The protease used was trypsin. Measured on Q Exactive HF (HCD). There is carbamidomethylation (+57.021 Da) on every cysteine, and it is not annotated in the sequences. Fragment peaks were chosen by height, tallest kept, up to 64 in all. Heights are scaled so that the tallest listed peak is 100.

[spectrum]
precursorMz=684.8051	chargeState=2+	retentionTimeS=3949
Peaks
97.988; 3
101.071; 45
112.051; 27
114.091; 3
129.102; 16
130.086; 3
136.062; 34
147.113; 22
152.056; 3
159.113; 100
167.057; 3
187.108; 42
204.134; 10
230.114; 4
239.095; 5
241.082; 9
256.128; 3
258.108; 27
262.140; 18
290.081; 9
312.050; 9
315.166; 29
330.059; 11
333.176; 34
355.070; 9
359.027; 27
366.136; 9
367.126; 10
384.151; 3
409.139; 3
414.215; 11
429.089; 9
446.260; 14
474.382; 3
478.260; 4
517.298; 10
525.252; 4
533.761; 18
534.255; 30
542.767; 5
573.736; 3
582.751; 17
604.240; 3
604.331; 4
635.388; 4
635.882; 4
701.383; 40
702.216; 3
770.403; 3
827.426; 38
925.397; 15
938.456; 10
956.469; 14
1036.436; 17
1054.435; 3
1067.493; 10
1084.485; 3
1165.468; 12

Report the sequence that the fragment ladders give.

In neutral form, the 2+ precursor at m/z 684.8051 has a mass of 1367.596 Da.

The y series goes from the C-terminus, and its starting value is water plus a proton (19.018):
y1 147.113: +128.095 = K
y2 262.140: +115.027 = D
y3 333.176: +71.036 = A
y4 446.260: +113.084 = L/I
y5 517.298: +71.038 = A
y6 604.331: +87.033 = S
y7 701.383: +97.052 = P
y 925.397: +224.014 = a gap that this step does not resolve
y 1054.435: +129.038 = E
Remaining mass between the last y ion and MH+: 314.17 = possibly K + W (order not shown)

b series (read from the N-terminus; start 1.007, a proton):
b2 187.108: +186.101 = possibly S + V (order not shown)
b3 315.166: +128.058 = Q
b 1036.436: +721.270 = a gap that this step does not resolve
Last b ion to whole peptide (MH+, less water): 314.16 = possibly K + W, or Q + W (order not shown)

From these steps alone: <186.101>QE<224.014>PSALADK. Read L as L or I.

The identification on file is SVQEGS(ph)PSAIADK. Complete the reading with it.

186.101 Da is SV, whose residues add up to 186.100.
224.014 Da is GS(ph), whose residues add up to 224.020.
Whole peptide: calculated 1367.597 Da, measured 1367.596.

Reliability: very strong, 99%
Matched peaks:
- y_1 +K, 147.113
- y_2 +D, 262.140
- y_3 +A, 333.176
- y_4 +I, 446.260
- y_5 +A, 517.298
- y_6 +S, 604.331
- y_7 +P, 701.383
- y_9 +GS(ph), 925.397
- y_10 +E, 1054.435
- b_2 +SV, 187.108
- b_3 +Q, 315.166
- b_10, 1036.436
- y_1-H2O, 129.102
- y_1-NH3, 130.086
- y_8-H3PO4, 770.403
- y_9-H3PO4, 827.426
- y_9-H3PO4++, 414.215
- y_10-H3PO4, 956.469
- y_11-NH3, 1165.468
- y_11-H3PO4++, 542.767
- y_11-H2O++, 582.751
- b_10-H3PO4, 938.456
- a_2, 159.113
- int(QE-CO), 230.114
- int(PSA), 256.128
- int(QE), 258.108
- Q immonium, 101.071